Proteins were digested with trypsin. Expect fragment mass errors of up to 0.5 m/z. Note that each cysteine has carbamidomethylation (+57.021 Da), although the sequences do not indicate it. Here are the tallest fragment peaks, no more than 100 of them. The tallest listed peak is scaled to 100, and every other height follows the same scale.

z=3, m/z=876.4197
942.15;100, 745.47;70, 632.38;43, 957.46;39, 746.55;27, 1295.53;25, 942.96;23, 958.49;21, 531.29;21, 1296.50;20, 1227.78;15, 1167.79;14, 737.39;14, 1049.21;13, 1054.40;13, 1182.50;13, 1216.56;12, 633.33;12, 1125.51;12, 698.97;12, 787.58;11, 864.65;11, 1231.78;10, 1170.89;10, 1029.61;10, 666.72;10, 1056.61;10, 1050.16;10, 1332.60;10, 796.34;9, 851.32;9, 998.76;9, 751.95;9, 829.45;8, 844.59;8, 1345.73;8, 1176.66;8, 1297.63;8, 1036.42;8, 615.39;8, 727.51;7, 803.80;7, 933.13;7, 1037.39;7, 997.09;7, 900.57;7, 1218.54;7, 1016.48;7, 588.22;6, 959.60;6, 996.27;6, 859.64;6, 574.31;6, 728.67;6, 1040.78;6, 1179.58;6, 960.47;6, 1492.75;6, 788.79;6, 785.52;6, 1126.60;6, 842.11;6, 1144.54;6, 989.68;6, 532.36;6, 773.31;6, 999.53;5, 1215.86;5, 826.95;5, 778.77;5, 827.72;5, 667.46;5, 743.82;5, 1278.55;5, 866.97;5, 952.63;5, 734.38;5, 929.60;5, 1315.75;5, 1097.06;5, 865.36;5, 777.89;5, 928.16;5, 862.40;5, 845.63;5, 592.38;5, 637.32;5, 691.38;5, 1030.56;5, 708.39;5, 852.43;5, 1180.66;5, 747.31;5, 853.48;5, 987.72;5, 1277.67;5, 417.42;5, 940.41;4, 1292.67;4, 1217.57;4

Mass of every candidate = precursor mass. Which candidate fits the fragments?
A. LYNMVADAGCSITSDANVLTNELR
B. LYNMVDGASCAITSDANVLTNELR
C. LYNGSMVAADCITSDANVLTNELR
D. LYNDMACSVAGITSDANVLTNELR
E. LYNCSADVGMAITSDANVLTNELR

Answer D: LYNDMACSVAGITSDANVLTNELR.

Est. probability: 99%
Fragment assignments:
ion	m/z
y(4)	531.29
y(5) +T	632.38
y(6) +L	745.47
y(7) +V	844.59
y(9) +AN	1029.61
y(10) +D	1144.54
y(11) +S	1231.78
y(12) +T	1332.60
y(12)++	666.72
y(14)++ +GI	751.95
y(15)++ +A	787.58
b(5)	637.32
b(6) +A	708.39
b(9) +CSV	1054.40
b(10) +A	1125.51
b(11) +G	1182.50
b(12) +I	1295.53
b(13)++ +T	698.97
b(18)++	942.15
b(19)++ +L	998.76
b(20)++ +T	1049.21
b(22)++ +NE	1170.89
b(7)-NH3	851.32
b(9)-H2O	1036.42
y(4) isotope	532.36
y(5) isotope	633.33
y(6) isotope	746.55
y(7) isotope	845.63
b(7)-NH3 isotope	852.43
y(9) isotope	1030.56
b(12) isotope	1296.50